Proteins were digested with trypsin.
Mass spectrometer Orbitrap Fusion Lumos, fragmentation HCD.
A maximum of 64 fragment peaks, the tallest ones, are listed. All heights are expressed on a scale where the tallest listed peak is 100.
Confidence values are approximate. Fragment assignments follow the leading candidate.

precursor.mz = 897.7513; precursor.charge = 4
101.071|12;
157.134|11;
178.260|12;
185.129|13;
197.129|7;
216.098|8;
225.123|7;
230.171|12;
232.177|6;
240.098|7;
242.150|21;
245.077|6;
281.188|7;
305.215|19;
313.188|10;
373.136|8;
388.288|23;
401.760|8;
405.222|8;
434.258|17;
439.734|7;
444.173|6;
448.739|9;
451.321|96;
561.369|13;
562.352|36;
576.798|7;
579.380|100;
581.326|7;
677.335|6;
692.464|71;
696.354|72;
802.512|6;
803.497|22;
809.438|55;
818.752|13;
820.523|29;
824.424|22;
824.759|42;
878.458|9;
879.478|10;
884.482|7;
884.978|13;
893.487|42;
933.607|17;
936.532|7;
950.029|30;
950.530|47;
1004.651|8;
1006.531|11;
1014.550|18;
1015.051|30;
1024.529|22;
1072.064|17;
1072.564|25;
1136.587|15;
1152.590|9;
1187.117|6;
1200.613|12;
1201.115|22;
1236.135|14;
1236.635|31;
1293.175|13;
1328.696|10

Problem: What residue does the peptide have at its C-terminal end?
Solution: K = lysine.

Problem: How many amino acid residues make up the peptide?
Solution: The peptide is 23 residues long.

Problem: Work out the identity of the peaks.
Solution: 451.321 (y1 +K[TMTpro]), 579.380 (y2 +Q), 692.464 (y3 +L), 820.523 (y4 +Q), 933.607 (y5 +L), 1004.651 (y6 +A), 434.258 (b1 +[TMTpro]-E), 581.326 (b2 +F), 696.354 (b3 +D), 809.438 (b4 +I), 1024.529 (b6 +SQ), 1152.590 (b7 +Q), 893.487 (b10++ +NSK[TMTpro]), 950.029 (b11++ +I), 1014.550 (b12++ +E), 1072.064 (b13++ +D), 1136.587 (b14++ +E), 1200.613 (b15++ +Q), 1236.135 (b16++ +A), 561.369 (y2-H2O), 562.352 (y2-NH3), 802.512 (y4-H2O), 803.497 (y4-NH3), 878.458 (b5-H2O), 884.482 (b10-H2O++), 884.978 (b10-NH3++), 157.134 (int(AL-CO)), 185.129 (int(AL)), 216.098 (int(SQ)), 242.150 (int(LQ)), 245.077 (int(ED)), 313.188 (int(QAL)), 373.136 (int(DEQ)), 444.173 (int(DEQA)), 101.071 (Imm-Q), 305.215 (tag ion), 950.530 (b11++ isotope), 1015.051 (b12++ isotope), 1072.564 (b13++ isotope), 1201.115 (b15++ isotope), 1236.635 (b16++ isotope)

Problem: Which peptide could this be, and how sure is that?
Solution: [TMTpro]-EFDISQQNSK[TMTpro]IEDEQALALQLQK[TMTpro] 0.99

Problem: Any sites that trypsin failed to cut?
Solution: 1, C-terminal to K10.